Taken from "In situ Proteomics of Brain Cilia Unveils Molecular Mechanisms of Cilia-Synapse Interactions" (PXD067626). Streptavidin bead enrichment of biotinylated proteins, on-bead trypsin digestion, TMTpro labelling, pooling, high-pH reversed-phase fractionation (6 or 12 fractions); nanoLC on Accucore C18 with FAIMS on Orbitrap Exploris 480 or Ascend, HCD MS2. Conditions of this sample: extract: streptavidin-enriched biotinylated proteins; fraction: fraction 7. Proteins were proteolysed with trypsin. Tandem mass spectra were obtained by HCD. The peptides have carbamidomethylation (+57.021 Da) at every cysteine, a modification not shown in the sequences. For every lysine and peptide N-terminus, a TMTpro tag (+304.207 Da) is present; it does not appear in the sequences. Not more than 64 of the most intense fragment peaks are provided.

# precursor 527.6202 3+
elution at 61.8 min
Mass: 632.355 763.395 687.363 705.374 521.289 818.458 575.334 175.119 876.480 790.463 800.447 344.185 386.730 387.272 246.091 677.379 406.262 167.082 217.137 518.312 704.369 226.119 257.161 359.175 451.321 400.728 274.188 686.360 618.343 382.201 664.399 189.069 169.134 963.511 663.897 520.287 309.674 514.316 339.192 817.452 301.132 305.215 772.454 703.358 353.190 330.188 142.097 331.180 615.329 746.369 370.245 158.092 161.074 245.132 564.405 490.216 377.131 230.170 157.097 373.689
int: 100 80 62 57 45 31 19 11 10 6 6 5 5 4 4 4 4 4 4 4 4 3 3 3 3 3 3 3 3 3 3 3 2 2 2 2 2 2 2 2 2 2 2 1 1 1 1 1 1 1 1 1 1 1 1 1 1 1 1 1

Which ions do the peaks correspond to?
{"175.119": "y1 +R", "274.188": "y2 +V", "387.272": "y3 +I", "518.312": "y4 +M", "575.334": "y5 +G", "632.355": "y6 +G", "763.395": "y7 +M", "382.201": "y7 2+", "876.480": "y8 +I", "963.511": "y9 +S", "406.262": "b1 +T", "521.289": "b2 +D", "618.343": "b3 +P", "705.374": "b4 +S", "818.458": "b5 +I", "158.092": "y1-NH3", "257.161": "y2-NH3", "370.245": "y3-NH3", "615.329": "y6-NH3", "746.369": "y7-NH3", "373.689": "y7-NH3 2+", "687.363": "b4-H2O", "800.447": "b5-H2O", "677.379": "a4", "790.463": "a5", "161.074": "internal MG-CO", "189.069": "internal MG", "217.137": "internal IM-CO", "245.132": "internal IM", "246.091": "internal MGG", "359.175": "internal IMGG", "377.131": "internal MGGM", "305.215": "intact tag"}

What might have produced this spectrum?
TDPSIMGGMIVR (99%)

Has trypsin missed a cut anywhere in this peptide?
There are none.

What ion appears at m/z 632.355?
m/z 632.355 corresponds to y6, i.e. the last 6 residues (GGMIVR), charge 1+.

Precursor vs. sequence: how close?
Error +0.1 ppm vs. calculated m/z 527.6202.

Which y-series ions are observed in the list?
y1, y2, y3, y4, y5, y6, y7, y8 and y9.